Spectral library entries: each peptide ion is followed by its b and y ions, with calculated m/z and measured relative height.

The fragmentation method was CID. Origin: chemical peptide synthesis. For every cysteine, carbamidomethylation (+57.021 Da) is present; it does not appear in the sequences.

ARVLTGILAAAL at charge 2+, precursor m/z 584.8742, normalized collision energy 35
peak 203.139 / 4 = y2
peak 274.176 / 2 = y3
peak 327.214 / 2 = b3
peak 345.213 / 2 = y4
peak 412.771 / 2 = b8²⁺
peak 440.298 / 2 = b4
peak 448.290 / 12 = b9²⁺
peak 458.297 / 7 = y5
peak 483.808 / 50 = b10²⁺
peak 519.327 / 100 = b11²⁺
peak 541.346 / 3 = b5
peak 571.381 / 2 = y6
peak 711.451 / 9 = b7
peak 729.451 / 2 = y8
peak 824.535 / 8 = b8
peak 895.572 / 10 = b9
peak 966.609 / 17 = b10
peak 1037.647 / 5 = b11

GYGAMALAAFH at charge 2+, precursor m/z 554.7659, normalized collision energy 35
peak 156.077 / 4 = y1
peak 221.092 / 12 = b2
peak 278.114 / 17 = b3
peak 303.145 / 19 = y2
peak 349.151 / 26 = b4
peak 374.182 / 58 = y3
peak 380.694 / 8 = y7²⁺
peak 416.213 / 4 = y8²⁺
peak 445.219 / 65 = y4
peak 480.191 / 57 = b5
peak 526.255 / 90 = y10²⁺
peak 629.341 / 69 = y6
peak 664.312 / 42 = b7
peak 735.349 / 45 = b8
peak 760.381 / 100 = y7
peak 806.387 / 15 = b9
peak 831.418 / 8 = y8
peak 888.440 / 52 = y9
peak 953.455 / 19 = b10

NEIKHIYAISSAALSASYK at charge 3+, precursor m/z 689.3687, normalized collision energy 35
peak 244.093 / 10 = b2
peak 310.176 / 8 = y2
peak 311.669 / 4 = b5²⁺
peak 357.177 / 12 = b3
peak 368.211 / 2 = b6²⁺
peak 397.208 / 19 = y3
peak 449.743 / 12 = b7²⁺
peak 468.245 / 33 = y4
peak 485.272 / 33 = b4
peak 492.753 / 4 = y10²⁺
peak 541.803 / 73 = b9²⁺
peak 549.295 / 6 = y11²⁺
peak 555.277 / 65 = y5
peak 585.319 / 40 = b10²⁺
peak 622.331 / 15 = b5
peak 628.835 / 50 = b11²⁺
peak 664.354 / 77 = b12²⁺
peak 666.346 / 15 = y13²⁺
peak 668.361 / 65 = y6
peak 699.872 / 35 = b13²⁺
peak 722.888 / 6 = y14²⁺
peak 735.415 / 15 = b6
peak 739.398 / 94 = y7
peak 756.414 / 100 = b14²⁺
peak 791.417 / 21 = y15²⁺
peak 799.930 / 48 = b15²⁺
peak 810.436 / 65 = y8
peak 835.449 / 40 = b16²⁺
peak 855.465 / 17 = y16²⁺
peak 878.965 / 17 = b17²⁺
peak 897.468 / 79 = y9
peak 898.478 / 38 = b7
peak 912.007 / 23 = y17²⁺
peak 960.497 / 27 = b18²⁺
peak 969.515 / 27 = b8
peak 976.528 / 2 = y18²⁺
peak 984.500 / 87 = y10
peak 1082.599 / 8 = b9
peak 1097.584 / 13 = y11
peak 1168.621 / 12 = y12
peak 1169.631 / 10 = b10

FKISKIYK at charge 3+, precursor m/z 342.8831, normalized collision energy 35
peak 147.113 / 12 = y1
peak 212.134 / 18 = y3²⁺
peak 276.171 / 24 = b2
peak 302.694 / 23 = b5²⁺
peak 310.176 / 28 = y2
peak 319.697 / 14 = y5²⁺
peak 359.237 / 14 = b6²⁺
peak 376.239 / 100 = y6²⁺
peak 389.255 / 9 = b3
peak 423.260 / 35 = y3
peak 440.287 / 63 = y7²⁺
peak 476.287 / 6 = b4
peak 551.355 / 5 = y4
peak 604.382 / 11 = b5
peak 638.387 / 11 = y5
peak 751.471 / 1 = y6

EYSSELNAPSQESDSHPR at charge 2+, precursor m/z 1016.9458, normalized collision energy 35
peak 467.177 / 1 = b4
peak 496.263 / 10 = y4
peak 596.220 / 2 = b5
peak 611.290 / 9 = y5
peak 662.797 / 1 = y12²⁺
peak 698.322 / 8 = y6
peak 709.304 / 2 = b6
peak 719.339 / 4 = y13²⁺
peak 783.861 / 3 = y14²⁺
peak 823.347 / 4 = b7
peak 827.364 / 11 = y7
peak 870.893 / 14 = y16²⁺
peak 894.384 / 9 = b8
peak 952.424 / 14 = y17²⁺
peak 955.423 / 4 = y8
peak 1042.455 / 3 = y9
peak 1139.508 / 100 = y10
peak 1206.527 / 2 = b11
peak 1210.545 / 30 = y11
peak 1324.588 / 28 = y12
peak 1335.570 / 2 = b12
peak 1437.672 / 9 = y13
peak 1537.629 / 4 = b14
peak 1653.746 / 1 = y15
peak 1761.720 / 6 = b16